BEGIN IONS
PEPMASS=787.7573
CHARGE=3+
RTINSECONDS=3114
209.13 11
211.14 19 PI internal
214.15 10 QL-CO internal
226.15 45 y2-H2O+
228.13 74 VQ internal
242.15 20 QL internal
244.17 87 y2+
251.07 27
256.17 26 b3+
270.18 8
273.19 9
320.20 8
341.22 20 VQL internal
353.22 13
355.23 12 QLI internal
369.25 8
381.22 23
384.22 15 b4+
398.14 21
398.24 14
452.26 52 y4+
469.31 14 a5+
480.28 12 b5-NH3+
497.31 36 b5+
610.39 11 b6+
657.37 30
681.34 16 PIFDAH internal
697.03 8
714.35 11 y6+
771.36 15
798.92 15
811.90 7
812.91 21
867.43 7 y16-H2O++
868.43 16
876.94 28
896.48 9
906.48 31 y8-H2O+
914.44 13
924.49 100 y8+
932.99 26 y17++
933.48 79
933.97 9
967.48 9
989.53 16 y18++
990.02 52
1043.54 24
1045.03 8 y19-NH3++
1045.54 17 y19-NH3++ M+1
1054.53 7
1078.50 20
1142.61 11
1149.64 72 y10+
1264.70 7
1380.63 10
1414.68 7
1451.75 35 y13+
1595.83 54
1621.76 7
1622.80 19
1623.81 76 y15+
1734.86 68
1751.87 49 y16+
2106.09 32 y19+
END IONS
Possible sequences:
1) GVVQLIQGDSTNPKPIFDAHPK, very high, 99%
Modified residues: none; Chemical formula: C106H169N29O32; Calculated monoisotopic mass: 2360.2488 Da; Bond coverage: 11 of 21; From protein: NmrA-like domain-containing protein (SMACR_05656, A0A8S8ZG92); Position in protein: 57-78; Taxon: Sordaria macrospora; Measured neutral mass: 2360.250 Da

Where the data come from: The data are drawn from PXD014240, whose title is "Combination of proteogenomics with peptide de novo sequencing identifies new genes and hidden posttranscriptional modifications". The sample originates from Sordaria macrospora. Conditions of this sample: strain: R19027 (wild type); genotype: wild type; genome: PRJNA391581; material: mycelium; time: 7 days; medium: BMM liquid medium; method: trypsin digestion, pH 8. Enzyme: trypsin.